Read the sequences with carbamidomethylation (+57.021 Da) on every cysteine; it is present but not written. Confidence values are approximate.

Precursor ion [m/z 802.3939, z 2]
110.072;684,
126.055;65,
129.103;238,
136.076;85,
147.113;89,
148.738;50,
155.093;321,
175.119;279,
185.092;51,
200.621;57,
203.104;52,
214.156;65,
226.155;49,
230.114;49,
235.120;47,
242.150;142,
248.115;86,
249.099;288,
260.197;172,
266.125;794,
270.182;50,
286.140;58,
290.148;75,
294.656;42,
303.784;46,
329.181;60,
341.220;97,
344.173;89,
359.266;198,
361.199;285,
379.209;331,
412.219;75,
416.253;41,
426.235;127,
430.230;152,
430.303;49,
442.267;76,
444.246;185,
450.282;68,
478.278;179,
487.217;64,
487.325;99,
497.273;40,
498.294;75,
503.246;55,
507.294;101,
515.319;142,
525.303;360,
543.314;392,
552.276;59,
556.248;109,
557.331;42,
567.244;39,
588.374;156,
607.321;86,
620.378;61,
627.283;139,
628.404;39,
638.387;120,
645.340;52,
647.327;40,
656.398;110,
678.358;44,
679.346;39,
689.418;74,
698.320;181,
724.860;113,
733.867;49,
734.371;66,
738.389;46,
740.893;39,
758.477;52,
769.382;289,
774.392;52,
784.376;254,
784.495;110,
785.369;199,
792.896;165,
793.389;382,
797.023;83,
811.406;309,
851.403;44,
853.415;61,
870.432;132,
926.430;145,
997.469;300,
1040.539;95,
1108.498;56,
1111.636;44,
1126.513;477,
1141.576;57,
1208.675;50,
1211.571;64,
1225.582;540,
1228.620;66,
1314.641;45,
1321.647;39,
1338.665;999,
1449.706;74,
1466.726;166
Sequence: HQLVEADIAAHEDR
Estimated confidence: almost certain, 99%
Monoisotopic mass: 1602.7750 Da
Intensity explained: 54%
Bonds covered: 12 of 13
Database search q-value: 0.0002
Explained peaks:
immonium H 110.072
y1 175.119
internal-QL-CO 214.156
internal-QL 242.150
b2-H2O 248.115
b2-NH3 249.099
b2 266.125
y2 290.148
internal-QLV 341.220
b3-H2O 361.199
b3 379.209
a4 450.282
b4 478.278
y4 556.248
b5 607.321
y5 627.283
b6 678.358
y6 698.320
y13-H2O++ 724.860
y13++ 733.867
y13++ 13C 734.371
b7 793.389
y7 811.406
y8 926.430
y9 997.469
y10-H2O 1108.498
y10 1126.513
y11 1225.582
b12 1314.641
y12-NH3 1321.647
y12 1338.665
y13-NH3 1449.706
y13 1466.726

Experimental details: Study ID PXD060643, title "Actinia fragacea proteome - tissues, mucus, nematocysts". Species: Actinia fragacea. Conditions of this sample: extract: SDT buffer protein extract, trypsin digest. The proteins were cleaved with trypsin. Spectra were recorded on Q Exactive HF using HCD fragmentation.